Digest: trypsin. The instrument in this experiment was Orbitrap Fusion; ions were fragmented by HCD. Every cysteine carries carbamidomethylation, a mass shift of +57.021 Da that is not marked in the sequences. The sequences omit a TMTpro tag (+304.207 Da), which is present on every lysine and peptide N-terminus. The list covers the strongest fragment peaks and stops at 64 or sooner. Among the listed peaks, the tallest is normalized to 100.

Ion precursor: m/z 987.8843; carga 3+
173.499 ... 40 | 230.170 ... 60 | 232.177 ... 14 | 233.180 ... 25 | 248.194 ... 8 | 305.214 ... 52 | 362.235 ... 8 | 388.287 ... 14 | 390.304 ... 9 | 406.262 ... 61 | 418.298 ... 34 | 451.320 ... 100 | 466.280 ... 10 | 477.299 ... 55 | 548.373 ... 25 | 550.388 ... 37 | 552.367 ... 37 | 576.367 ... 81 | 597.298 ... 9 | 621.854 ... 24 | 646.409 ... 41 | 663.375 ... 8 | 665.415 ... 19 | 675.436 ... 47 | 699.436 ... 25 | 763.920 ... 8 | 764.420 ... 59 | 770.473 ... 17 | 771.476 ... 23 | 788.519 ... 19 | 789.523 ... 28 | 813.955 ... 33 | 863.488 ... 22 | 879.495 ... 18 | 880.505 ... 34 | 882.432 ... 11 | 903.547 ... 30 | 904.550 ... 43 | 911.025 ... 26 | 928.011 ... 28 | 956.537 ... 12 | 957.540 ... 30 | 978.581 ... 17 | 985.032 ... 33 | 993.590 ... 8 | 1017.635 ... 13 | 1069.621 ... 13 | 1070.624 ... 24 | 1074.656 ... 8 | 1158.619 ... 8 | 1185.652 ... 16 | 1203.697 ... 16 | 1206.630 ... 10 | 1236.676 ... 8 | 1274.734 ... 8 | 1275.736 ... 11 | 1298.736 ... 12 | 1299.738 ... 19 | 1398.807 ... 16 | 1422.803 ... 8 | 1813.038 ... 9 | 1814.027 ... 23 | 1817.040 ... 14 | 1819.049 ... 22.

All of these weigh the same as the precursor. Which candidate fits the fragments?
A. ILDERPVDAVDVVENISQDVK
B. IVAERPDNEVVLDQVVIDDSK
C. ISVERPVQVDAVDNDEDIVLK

Chosen: A (ILDERPVDAVDVVENISQDVK). A count of matched b and y ions gives 17 for A, 3 for B and 2 for C.

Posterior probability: 99%
Ion assignments: 305.214 = intact tag | 390.304 = a1 | 418.298 = b1 | 451.320 = y1 | 466.280 = b5²⁺ | 550.388 = y2 | 621.854 = b8²⁺ | 646.409 = b3 | 665.415 = y3 | 764.420 = b11²⁺ | 813.955 = b12²⁺ | 863.488 = b13²⁺ | 880.505 = y5 | 928.011 = b14²⁺ | 985.032 = b15²⁺ | 993.590 = y6 | 1158.619 = y18²⁺ | 1206.630 = b19²⁺ | 1236.676 = y8
Apparently also in the isolation window: TAVVIDLGEAFTK (2+), giving 477.299 = b2 | 552.367 = y2 | 576.367 = b3 | 675.436 = b4 | 699.436 = y3 | 770.473 = y4 | 788.519 = b5 | 903.547 = b6 | 956.537 = y6 | 1069.621 = y7